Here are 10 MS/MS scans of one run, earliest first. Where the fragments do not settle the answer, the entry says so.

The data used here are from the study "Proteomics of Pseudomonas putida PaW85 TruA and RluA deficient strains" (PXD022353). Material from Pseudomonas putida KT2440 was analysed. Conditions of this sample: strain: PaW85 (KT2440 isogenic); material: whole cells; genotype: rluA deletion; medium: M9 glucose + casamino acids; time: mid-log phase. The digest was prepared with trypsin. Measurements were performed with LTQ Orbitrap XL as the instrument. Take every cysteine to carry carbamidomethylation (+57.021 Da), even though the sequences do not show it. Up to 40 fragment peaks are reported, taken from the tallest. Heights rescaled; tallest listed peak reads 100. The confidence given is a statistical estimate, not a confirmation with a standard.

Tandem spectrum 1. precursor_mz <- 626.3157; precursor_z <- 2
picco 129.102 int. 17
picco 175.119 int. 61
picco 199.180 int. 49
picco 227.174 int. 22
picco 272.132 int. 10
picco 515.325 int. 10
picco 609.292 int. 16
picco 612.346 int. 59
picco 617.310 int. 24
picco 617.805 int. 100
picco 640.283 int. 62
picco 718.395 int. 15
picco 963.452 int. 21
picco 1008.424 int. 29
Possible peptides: {"LLNRDYGMNR": "90%"}
Modifications: none
Chemical formula: C52H86N18O16S
Precursor mass error: -1.7 ppm
Bonds covered: 3 of 9
Protein match: Flagellar synthesis regulator, putative ATPase (PP_4342, Q88EW0)
Position in protein: 163-172
Fragment assignments: y1 (175.119); a2 (199.180); b2 (227.174); y2-NH3 (272.132); b5 (612.346); p-H2O(2+) (617.310); p-NH3(2+) (617.805); y5 (640.283); y8-NH3 (1008.424)

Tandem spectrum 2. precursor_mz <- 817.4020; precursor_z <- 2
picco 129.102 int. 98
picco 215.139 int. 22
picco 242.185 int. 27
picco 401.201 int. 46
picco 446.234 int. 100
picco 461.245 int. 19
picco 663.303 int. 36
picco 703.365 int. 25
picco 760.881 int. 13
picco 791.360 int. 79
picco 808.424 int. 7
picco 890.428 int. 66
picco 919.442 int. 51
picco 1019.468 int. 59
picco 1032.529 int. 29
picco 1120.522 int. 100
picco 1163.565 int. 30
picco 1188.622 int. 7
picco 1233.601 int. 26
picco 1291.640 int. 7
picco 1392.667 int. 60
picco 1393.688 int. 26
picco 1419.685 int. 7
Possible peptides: {"LTGELTEVQSDGQTR": "99%"}
Modifications: none
Chemical formula: C66H112N20O28
Precursor mass error: -3.7 ppm
Bonds covered: 8 of 14
Protein match: Methyl-accepting chemotaxis protein McpG (mcpG, Q88N45)
Position in protein: 222-236
Fragment assignments: b2 (215.139); b4 (401.201); y4 (461.245); y6 (663.303); y7 (791.360); y8 (890.428); y9 (1019.468); y10 (1120.522); y11 (1233.601)
Likely co-fragmented peptide: IKTQMLTDSAVPSSR/2 at m/z 817.43, with b2 (242.185); y4 (446.234); y7 (703.365); y9 (919.442); y10 (1032.529); y11 (1163.565); b11 (1188.622); y13 (1392.667)

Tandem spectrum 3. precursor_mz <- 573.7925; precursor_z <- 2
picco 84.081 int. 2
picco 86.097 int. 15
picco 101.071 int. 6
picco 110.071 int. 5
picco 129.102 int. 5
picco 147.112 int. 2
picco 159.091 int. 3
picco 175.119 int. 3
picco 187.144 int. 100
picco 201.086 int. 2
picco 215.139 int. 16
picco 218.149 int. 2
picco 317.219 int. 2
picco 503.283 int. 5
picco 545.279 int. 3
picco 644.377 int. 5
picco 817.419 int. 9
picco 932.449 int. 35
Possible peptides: {"TIDGWAGEVAK": "99%"}
Modifications: none
Chemical formula: C51H79N13O17
Precursor mass error: -1.1 ppm
Bonds covered: 6 of 10
Fragment assignments: immonium K-NH3 (84.081); immonium L/I (86.097); y1-H2O (129.102); y1 (147.112); immonium W (159.091); a2 (187.144); b2 (215.139); y2 (218.149); y3 (317.219); y5 (503.283); y8 (817.419); y9 (932.449)

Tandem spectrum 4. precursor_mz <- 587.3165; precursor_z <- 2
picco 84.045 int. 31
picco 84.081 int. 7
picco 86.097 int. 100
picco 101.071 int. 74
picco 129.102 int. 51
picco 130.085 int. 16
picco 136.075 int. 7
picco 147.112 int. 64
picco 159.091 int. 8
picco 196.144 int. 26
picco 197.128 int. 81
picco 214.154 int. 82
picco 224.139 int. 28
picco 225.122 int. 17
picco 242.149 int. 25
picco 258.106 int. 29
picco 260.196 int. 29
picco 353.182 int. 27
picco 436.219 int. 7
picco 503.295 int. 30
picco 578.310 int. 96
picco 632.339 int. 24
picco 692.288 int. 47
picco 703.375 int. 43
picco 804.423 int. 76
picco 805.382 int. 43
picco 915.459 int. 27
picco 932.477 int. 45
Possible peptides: {"QLQTAEGWLK": "99%"}
Modifications: none
Chemical formula: C53H84N14O16
Precursor mass error: -0.4 ppm
Bonds covered: 7 of 9
Protein match: Heme biosynthesis protein (PP_0189, Q88RE2)
Position in protein: 319-328
Fragment assignments: immonium E-H2O (84.045); immonium K-NH3 (84.081); immonium L/I (86.097); a1 (101.071); y1-H2O (129.102); y1-NH3 (130.085); y1 (147.112); immonium W (159.091); a2 (214.154); b2-H2O (224.139); b2-NH3 (225.122); b2 (242.149); int. AEG (258.106); y2 (260.196); b3-NH3 (353.182); y4 (503.295); p-H2O(2+) (578.310); y5 (632.339); y6 (703.375); y7 (804.423); y8-NH3 (915.459); y8 (932.477)

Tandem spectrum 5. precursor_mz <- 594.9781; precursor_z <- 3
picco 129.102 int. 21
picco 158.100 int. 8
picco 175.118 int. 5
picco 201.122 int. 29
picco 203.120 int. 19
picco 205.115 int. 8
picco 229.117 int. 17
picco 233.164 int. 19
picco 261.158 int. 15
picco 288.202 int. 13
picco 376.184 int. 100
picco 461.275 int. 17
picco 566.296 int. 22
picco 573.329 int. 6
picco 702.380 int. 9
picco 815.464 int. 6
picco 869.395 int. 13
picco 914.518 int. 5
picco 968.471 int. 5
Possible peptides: {"RVPEEEEVLEVEGLR": "90%"}
Modifications: none
Chemical formula: C76H127N21O28
Precursor mass error: -1.9 ppm
Bonds covered: 6 of 14
Protein match: Metal ion transporter (PP_5322, Q88C61)
Position in protein: 412-426
Fragment assignments: y1 (175.118); y2 (288.202); y5 (573.329); y6 (702.380); y7 (815.464); b7 (869.395); y8 (914.518); b8 (968.471)

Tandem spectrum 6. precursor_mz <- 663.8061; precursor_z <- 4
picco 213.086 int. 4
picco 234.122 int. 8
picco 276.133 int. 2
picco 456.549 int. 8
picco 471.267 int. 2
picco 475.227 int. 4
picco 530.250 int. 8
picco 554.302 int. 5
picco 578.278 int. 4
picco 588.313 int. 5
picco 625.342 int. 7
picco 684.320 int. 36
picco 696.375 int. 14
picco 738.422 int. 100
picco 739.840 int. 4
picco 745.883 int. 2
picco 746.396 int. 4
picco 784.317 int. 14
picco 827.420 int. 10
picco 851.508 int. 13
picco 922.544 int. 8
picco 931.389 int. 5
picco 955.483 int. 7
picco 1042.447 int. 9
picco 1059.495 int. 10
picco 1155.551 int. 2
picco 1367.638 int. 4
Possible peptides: {"NFQQHCVAGIEPDAEQMAAHLER picked at isotope +1": "80%", "NFQEHCVAGIEPDAEQMAAHLER": "10%"}
Fragment assignments (best match): a2 (234.122); y12(3+) (456.549); y4 (554.302); b10(2+) (578.278); y5 (625.342); y12(2+) (684.320); y6 (696.375); b13-H2O(2+) (739.840); y7 (827.420); y8 (955.483); b9 (1042.447); b10 (1155.551); y12 (1367.638)
Likely co-fragmented peptide: GFAQALPGLPAGAR/2 at m/z 663.37, with b3 (276.133); y5 (471.267); b5 (475.227); b6 (588.313); y8 (738.422); y9 (851.508); y10 (922.544)

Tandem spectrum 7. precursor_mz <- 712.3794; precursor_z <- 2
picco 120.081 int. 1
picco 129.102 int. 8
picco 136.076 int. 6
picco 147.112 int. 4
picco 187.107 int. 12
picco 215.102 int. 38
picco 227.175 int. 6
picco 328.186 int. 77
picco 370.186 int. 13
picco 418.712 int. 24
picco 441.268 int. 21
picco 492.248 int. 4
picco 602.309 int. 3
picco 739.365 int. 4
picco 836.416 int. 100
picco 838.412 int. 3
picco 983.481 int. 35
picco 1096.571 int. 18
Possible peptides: {"DVILFPHMRPQA": "98%"}
Modifications: none
Chemical formula: C65H102N18O16S
Precursor mass error: +0.0 ppm
Bonds covered: 6 of 11
Protein match: Lysine--tRNA ligase (lysS, Q88MS3)
Position in protein: 489-500
Fragment assignments: immonium F (120.081); a2 (187.107); b2 (215.102); int. IL (227.175); b3 (328.186); y6(2+) (370.186); y7(2+) (418.712); b4 (441.268); y8(2+) (492.248); y5 (602.309); y6 (739.365); y7 (836.416); y8 (983.481); y9 (1096.571)

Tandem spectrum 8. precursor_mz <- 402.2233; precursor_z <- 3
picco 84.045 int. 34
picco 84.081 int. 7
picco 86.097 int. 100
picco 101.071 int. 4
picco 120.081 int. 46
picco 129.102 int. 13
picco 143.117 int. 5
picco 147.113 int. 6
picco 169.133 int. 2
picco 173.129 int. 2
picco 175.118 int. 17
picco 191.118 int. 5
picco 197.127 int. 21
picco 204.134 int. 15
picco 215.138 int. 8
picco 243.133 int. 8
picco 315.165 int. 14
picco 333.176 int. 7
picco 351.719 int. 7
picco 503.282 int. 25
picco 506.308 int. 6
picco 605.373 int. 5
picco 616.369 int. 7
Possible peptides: {"ELAFQLGLEGK": "99%"}
Modifications: none
Chemical formula: C55H89N13O17
Precursor mass error: -1.5 ppm
Bonds covered: 6 of 10
Protein match: Succinate--CoA ligase [ADP-forming] subunit beta (sucC, Q88FB2)
Position in protein: 162-172
Fragment assignments: immonium E-H2O (84.045); immonium K-NH3 (84.081); immonium L/I (86.097); immonium Q (101.071); immonium F (120.081); y1-H2O (129.102); y1 (147.113); y2 (204.134); a2 (215.138); b2 (243.133); y3-H2O (315.165); y3 (333.176); y5 (503.282); y6 (616.369)

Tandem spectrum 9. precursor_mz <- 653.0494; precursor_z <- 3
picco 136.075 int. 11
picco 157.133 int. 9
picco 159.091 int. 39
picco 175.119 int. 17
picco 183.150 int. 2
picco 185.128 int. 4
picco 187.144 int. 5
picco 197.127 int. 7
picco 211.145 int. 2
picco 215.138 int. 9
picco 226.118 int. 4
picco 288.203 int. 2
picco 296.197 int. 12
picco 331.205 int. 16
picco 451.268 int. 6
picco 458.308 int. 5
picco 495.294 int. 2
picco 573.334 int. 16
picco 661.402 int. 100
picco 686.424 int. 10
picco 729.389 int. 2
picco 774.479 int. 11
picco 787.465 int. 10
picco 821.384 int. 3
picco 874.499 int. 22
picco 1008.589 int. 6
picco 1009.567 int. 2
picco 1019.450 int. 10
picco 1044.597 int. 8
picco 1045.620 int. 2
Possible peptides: {"ITVLGATGSIGLSTLDVIAR": "90%"}
Modifications: none
Chemical formula: C86H153N23O28
Precursor mass error: +0.4 ppm
Bonds covered: 8 of 19
Protein match: 1-deoxy-D-xylulose 5-phosphate reductoisomerase (dxr, Q88MH4)
Position in protein: 11-30
Fragment assignments: y1 (175.119); a2 (187.144); b2-H2O (197.127); b2 (215.138); b3-H2O (296.197); y4 (458.308); y5 (573.334); y6 (686.424); y7 (787.465); y8 (874.499); y10 (1044.597)

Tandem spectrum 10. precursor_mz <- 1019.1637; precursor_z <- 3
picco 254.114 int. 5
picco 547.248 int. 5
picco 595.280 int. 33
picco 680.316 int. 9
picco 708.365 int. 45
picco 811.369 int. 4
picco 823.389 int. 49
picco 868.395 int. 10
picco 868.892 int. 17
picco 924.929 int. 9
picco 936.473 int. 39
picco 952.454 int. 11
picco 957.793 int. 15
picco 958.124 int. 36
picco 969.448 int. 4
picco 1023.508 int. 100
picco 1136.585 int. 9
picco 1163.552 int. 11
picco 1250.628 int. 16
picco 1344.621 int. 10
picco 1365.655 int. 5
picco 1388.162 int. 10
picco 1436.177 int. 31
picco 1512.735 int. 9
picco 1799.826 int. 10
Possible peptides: {"ALPSSFQGAFLHSAEFDNLSIDLGTFDR": "45%", "ALPSSFQGAFLHSAEFDNLSLDLGTFDR": "45%"}
Fragment assignments (best match): int. PSSFQ (547.248); y5 (595.280); y6 (708.365); y7 (823.389); y8 (936.473); y9 (1023.508); y10 (1136.585); y11 (1250.628); y12 (1365.655); y26(2+) (1436.177); y13 (1512.735); y16 (1799.826)